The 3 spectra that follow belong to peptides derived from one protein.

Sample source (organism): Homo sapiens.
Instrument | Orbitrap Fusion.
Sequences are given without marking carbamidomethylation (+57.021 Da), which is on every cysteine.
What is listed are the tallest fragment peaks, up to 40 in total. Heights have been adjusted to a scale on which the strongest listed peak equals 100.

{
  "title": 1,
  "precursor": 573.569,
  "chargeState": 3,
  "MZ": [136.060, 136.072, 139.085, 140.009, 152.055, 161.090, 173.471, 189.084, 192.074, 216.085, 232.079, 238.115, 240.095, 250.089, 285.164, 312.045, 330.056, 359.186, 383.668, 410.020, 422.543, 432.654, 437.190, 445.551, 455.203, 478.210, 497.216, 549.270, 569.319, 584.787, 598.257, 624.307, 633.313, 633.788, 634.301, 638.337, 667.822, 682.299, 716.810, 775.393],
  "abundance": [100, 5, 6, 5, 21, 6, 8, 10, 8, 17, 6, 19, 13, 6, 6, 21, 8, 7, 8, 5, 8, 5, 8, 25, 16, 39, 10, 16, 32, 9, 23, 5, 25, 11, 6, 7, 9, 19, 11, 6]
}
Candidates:
* STS(ph)PAGQHHS(ph)PISSR(+10) - 0.98
Labelled peaks: [(359.19, "y(3)"), (569.32, "y(5)"), (285.16, "y(5)²⁺"), (437.19, "y(7)²⁺"), (598.26, "y(10)²⁺"), (682.30, "y(12)²⁺"), (455.20, "y(12)³⁺"), (189.08, "b(2)"), (638.34, "y(6)-H3PO4"), (775.39, "y(7)-H3PO4"), (549.27, "y(10)-H3PO4²⁺"), (584.79, "y(11)-H3PO4²⁺"), (633.31, "y(12)-H3PO4²⁺"), (716.81, "y(13)-H3PO4²⁺"), (161.09, "a(2)")]

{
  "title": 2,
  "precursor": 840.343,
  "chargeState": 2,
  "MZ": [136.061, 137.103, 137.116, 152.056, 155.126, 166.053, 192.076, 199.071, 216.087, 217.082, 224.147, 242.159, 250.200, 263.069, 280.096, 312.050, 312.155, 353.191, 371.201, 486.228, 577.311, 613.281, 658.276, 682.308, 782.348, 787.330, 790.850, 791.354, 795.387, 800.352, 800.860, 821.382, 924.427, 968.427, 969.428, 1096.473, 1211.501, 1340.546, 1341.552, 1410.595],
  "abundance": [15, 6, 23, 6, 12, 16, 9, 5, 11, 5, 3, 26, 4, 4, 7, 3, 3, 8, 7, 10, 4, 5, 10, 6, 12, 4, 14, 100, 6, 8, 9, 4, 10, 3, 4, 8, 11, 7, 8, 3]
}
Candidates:
* SER(+10)TES(ph)LEGDDESK(+8) - 0.98
Labelled peaks: [(155.13, "y(1)"), (242.16, "y(2)"), (371.20, "y(3)"), (486.23, "y(4)"), (658.28, "y(6)"), (217.08, "b(2)"), (613.28, "b(5)"), (137.12, "y(1)-H2O"), (224.15, "y(2)-H2O"), (353.19, "y(3)-H2O"), (969.43, "y(9)-H3PO4"), (199.07, "b(2)-H2O"), (682.31, "b(6)-H3PO4"), (795.39, "b(7)-H3PO4"), (924.43, "b(8)-H3PO4"), (1096.47, "b(10)-H3PO4"), (1211.50, "b(11)-H3PO4"), (1340.55, "b(12)-H3PO4"), (791.35, "prec-H3PO4²⁺"), (1341.55, "b(12)-H3PO4 13C")]

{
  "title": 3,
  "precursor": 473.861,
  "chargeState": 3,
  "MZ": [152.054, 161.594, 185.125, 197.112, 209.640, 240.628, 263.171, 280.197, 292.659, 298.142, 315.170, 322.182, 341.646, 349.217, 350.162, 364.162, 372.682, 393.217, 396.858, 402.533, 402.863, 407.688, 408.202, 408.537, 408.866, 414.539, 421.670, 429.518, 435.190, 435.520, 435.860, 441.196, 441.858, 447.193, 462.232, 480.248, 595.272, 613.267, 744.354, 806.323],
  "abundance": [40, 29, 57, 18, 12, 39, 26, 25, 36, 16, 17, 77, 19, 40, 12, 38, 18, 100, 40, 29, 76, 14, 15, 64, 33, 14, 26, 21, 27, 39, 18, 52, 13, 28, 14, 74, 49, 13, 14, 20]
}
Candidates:
* LR(+10)S(ph)PS(ph)NDSAHR(+10) - 0.99
Labelled peaks: [(185.13, "y(1)"), (322.18, "y(2)"), (161.59, "y(2)²⁺"), (393.22, "y(3)"), (197.11, "y(3)²⁺"), (480.25, "y(4)"), (240.63, "y(4)²⁺"), (595.27, "y(5)"), (298.14, "y(5)²⁺"), (280.20, "b(2)"), (447.19, "b(3)"), (462.23, "y(4)-H2O"), (263.17, "b(2)-NH3"), (349.22, "b(3)-H3PO4"), (613.27, "b(5)-H3PO4"), (421.67, "b(7)-H3PO4²⁺"), (441.20, "prec-H3PO4³⁺")]

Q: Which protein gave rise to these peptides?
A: Zinc finger CCCH domain-containing protein 13 (ZC3H13, Q5T200).